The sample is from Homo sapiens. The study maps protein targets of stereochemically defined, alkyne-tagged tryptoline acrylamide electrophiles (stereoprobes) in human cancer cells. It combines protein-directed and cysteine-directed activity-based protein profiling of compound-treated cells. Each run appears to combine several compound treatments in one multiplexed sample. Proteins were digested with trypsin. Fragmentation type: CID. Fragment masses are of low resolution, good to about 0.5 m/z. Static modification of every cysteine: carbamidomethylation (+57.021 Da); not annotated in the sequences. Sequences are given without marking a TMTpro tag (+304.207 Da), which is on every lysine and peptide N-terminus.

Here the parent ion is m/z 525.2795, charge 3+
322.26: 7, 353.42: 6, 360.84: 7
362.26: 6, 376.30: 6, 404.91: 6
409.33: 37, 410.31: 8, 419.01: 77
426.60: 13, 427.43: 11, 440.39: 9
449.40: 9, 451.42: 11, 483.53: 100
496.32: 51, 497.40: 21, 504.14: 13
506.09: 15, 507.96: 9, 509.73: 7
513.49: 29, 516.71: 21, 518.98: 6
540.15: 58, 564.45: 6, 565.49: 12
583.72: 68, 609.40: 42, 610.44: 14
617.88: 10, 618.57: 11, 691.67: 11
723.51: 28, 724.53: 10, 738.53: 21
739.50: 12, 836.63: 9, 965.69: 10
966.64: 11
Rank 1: APSYLEISSM(ox)R, probability 99%
Formula: C62[13C]7H113N15[15N]2O22S
Precursor error: +1.5 ppm
Explained intensity: 76%
Backbone bonds with an ion: 8 of 10
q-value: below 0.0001
Source protein: General transcription factor II-I (GTF2I, P78347)
Location: 917-927
Fragment assignments: 322.26 is y2, 360.84 is y6-18(2+), 376.30 is b1, 409.33 is y3, 410.31 is y3 iso1, 419.01 is b5(2+), 426.60 is y7(2+), 483.53 is b6(2+), 496.32 is y4, 497.40 is y4 iso1, 507.96 is y8(2+), 540.15 is b7(2+), 583.72 is b8(2+), 609.40 is y5, 610.44 is y5 iso1, 691.67 is b10-18(2+), 723.51 is b4, 724.53 is b4 iso1, 738.53 is y6, 739.50 is y6 iso1, 836.63 is b5, 965.69 is b6